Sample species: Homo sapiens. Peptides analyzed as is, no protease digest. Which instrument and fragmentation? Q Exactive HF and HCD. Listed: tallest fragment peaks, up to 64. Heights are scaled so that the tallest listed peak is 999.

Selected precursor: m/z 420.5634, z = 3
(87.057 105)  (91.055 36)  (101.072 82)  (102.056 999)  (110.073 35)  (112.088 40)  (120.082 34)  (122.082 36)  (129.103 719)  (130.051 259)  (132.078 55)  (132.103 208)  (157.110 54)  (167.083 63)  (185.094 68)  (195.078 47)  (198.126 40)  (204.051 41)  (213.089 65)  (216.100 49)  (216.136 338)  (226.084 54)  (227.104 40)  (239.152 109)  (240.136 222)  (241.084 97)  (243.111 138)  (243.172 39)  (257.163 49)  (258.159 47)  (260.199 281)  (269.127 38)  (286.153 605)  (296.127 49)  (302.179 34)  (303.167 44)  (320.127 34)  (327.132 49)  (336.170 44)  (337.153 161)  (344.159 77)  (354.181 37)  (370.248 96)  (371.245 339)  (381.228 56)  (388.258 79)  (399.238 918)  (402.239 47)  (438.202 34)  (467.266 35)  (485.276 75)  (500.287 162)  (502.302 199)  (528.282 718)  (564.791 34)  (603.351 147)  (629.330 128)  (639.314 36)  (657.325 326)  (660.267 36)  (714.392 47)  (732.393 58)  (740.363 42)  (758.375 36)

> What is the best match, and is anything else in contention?
RELEETNQKL (very strong)

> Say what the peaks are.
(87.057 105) [imm N]  (91.055 36) [unknown]  (101.072 82) [imm Q]  (102.056 999) [imm E]  (110.073 35) [unknown]  (112.088 40) [imm R-17]  (120.082 34) [unknown]  (122.082 36) [unknown]  (129.103 719) [unknown]  (130.051 259) [unknown]  (132.078 55) [unknown]  (132.103 208) [y1]  (157.110 54) [unknown]  (167.083 63) [unknown]  (185.094 68) [unknown]  (195.078 47) [unknown]  (198.126 40) [unknown]  (204.051 41) [unknown]  (213.089 65) [unknown]  (216.100 49) [int(TN)]  (216.136 338) [unknown]  (226.084 54) [unknown]  (227.104 40) [unknown]  (239.152 109) [unknown]  (240.136 222) [unknown]  (241.084 97) [unknown]  (243.111 138) [int(NQ)]  (243.172 39) [y2-17]  (257.163 49) [int(QK)]  (258.159 47) [a2]  (260.199 281) [y2]  (269.127 38) [b2-17]  (286.153 605) [b2]  (296.127 49) [unknown]  (302.179 34) [y5^2+]  (303.167 44) [unknown]  (320.127 34) [unknown]  (327.132 49) [unknown]  (336.170 44) [unknown]  (337.153 161) [unknown]  (344.159 77) [int(TNQ)]  (354.181 37) [unknown]  (370.248 96) [y3-18]  (371.245 339) [a3]  (381.228 56) [b3-18]  (388.258 79) [y3]  (399.238 918) [b3]  (402.239 47) [unknown]  (438.202 34) [unknown]  (467.266 35) [unknown]  (485.276 75) [y4-17]  (500.287 162) [a4]  (502.302 199) [y4]  (528.282 718) [b4]  (564.791 34) [b9^2+]  (603.351 147) [y5]  (629.330 128) [a5]  (639.314 36) [b5-18]  (657.325 326) [b5]  (660.267 36) [unknown]  (714.392 47) [unknown]  (732.393 58) [y6]  (740.363 42) [b6-18]  (758.375 36) [b6]

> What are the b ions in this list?
b2, b3, b4, b5, b6 and b9.